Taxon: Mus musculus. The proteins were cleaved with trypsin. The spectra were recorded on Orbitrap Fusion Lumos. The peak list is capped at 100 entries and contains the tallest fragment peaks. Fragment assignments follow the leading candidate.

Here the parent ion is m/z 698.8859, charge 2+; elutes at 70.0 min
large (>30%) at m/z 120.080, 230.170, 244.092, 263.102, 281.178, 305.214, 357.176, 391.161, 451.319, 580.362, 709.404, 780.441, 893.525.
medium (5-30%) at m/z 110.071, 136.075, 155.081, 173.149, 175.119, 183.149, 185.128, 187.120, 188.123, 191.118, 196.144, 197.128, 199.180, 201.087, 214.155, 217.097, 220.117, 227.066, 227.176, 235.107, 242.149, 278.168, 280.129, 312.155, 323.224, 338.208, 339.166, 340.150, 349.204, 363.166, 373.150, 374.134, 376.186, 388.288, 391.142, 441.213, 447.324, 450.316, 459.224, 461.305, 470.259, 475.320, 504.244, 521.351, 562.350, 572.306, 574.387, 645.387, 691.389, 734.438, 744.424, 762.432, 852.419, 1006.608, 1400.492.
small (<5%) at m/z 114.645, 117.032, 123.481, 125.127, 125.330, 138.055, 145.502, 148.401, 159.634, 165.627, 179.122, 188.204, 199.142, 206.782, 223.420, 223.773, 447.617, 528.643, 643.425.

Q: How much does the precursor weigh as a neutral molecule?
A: Applying (m/z − 1.00728) × 2 yields 1395.757 Da.

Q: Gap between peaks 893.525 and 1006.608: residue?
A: gap=113.083; residue=leucine or isoleucine (L/I); residue mass=113.084

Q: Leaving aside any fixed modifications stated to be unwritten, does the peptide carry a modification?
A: Yes, it bears a TMTpro tag on K9.

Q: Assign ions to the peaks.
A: 451.319 [y1+ +K[TMTpro]] | 580.362 [y2+ +E] | 709.404 [y3+ +E] | 780.441 [y4+ +A] | 893.525 [y5+ +L] | 1006.608 [y6+ +L] | 263.102 [b2+ +FD] | 391.161 [b3+ +Q] | 504.244 [b4+ +L] | 562.350 [y2-H2O+] | 691.389 [y3-H2O+] | 762.432 [y4-H2O+] | 373.150 [b3-H2O+] | 374.134 [b3-NH3+] | 235.107 [a2+] | 363.166 [a3+] | 185.128 [int(LA)] | 199.180 [int(LL-CO)] | 201.087 [int(AE)] | 214.155 [int(QL-CO)] | 227.176 [int(LL)] | 242.149 [int(QL)] | 244.092 [int(DQ)] | 357.176 [int(DQL)] | 470.259 [int(DQLL)] | 120.080 [F immonium] | 305.214 [intact tag]

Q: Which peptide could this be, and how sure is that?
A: FDQLLAEEK[TMTpro]
Chance of being right: 99%

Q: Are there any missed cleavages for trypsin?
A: The peptide contains none.

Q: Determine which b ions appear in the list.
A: b2, b3 and b4.

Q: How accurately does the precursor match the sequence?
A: The m/z should be 698.8858 in theory, so the error is +0.2 ppm.

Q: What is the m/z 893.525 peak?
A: Peak m/z 893.525 -> y5+: the last 5 residues (LAEEK), charge 1+.